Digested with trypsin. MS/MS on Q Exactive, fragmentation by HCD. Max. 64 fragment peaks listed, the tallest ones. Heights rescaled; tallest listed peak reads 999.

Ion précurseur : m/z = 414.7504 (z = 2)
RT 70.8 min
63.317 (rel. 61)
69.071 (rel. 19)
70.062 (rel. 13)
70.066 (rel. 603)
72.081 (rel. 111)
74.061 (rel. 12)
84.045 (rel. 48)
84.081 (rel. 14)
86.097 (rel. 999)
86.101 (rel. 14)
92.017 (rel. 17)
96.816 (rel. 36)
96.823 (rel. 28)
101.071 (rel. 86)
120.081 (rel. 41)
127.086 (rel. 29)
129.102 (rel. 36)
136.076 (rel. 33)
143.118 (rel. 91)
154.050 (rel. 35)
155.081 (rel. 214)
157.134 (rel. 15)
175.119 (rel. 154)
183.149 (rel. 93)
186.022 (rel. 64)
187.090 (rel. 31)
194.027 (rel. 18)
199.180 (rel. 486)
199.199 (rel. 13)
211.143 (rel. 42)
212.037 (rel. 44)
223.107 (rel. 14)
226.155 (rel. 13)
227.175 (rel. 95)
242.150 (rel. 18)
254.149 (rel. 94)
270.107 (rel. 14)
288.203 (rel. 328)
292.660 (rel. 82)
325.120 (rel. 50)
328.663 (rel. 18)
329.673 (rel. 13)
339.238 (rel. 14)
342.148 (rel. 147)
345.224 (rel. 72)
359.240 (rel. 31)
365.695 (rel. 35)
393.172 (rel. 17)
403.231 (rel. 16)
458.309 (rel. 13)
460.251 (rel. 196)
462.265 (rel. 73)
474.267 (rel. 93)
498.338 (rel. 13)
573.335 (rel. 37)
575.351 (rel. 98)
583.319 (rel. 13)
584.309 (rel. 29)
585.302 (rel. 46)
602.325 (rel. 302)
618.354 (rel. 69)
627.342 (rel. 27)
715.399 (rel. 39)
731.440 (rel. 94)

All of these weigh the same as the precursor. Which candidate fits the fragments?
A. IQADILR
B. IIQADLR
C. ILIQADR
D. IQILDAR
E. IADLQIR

Select B (IIQADLR). A count of matched b and y ions gives 4 for A, 6 for B, 4 for C, 4 for D and 3 for E.

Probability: 0.99
Peaks accounted for: 84.045 [immonium Q-NH3], 86.097 [immonium L/I], 101.071 [immonium Q], 175.119 [y1], 199.180 [a2], 227.175 [b2], 242.150 [int IQ], 288.203 [y2], 292.660 [y5-H2O++], 403.231 [y3], 474.267 [y4], 584.309 [y5-H2O], 585.302 [y5-NH3], 602.325 [y5]